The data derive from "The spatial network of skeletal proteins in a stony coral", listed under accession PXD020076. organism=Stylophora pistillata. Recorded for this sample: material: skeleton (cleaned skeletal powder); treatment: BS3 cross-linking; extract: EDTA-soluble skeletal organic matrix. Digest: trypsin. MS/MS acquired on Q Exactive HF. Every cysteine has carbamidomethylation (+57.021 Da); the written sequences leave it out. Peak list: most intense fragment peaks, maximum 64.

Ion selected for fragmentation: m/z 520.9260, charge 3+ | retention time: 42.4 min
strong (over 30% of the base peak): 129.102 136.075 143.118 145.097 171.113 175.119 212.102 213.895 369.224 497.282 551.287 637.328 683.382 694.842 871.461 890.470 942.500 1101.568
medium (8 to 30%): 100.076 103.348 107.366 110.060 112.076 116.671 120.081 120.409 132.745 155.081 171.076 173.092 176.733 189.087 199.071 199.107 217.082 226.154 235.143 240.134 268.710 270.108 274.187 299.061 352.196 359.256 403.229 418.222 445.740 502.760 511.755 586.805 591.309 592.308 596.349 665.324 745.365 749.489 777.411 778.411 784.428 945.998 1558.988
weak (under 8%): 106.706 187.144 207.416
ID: ATDTAPNPKFDEVR
Confidence: near certain
PTMs: none
Elemental formula: C67H105N19O24
Monoisotopic mass: 1559.7580 Da
Precursor error: -1.2 ppm
Bonds covered: 11 of 13
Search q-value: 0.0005
Source protein: Protocadherin fat-like protein (M1SUQ8)
Taxon: Stylophora pistillata
Order taken from the database: P8-K9, F10-D11
Fragment assignments:
| m/z | ion |
|---|---|
| 120.08 | imm(F) |
| 145.10 | a2 |
| 155.08 | b2-H2O |
| 173.09 | b2 |
| 175.12 | y1 |
| 270.11 | b3-H2O |
| 274.19 | y2 |
| 403.23 | y3 |
| 445.74 | y7++ |
| 502.76 | y8++ |
| 551.29 | y9++ |
| 586.81 | y10++ |
| 637.33 | y11++ |
| 665.32 | y5 |
| 694.84 | y12++ |
| 745.37 | y13++ |
| 890.47 | y7 |
| 1101.57 | y9 |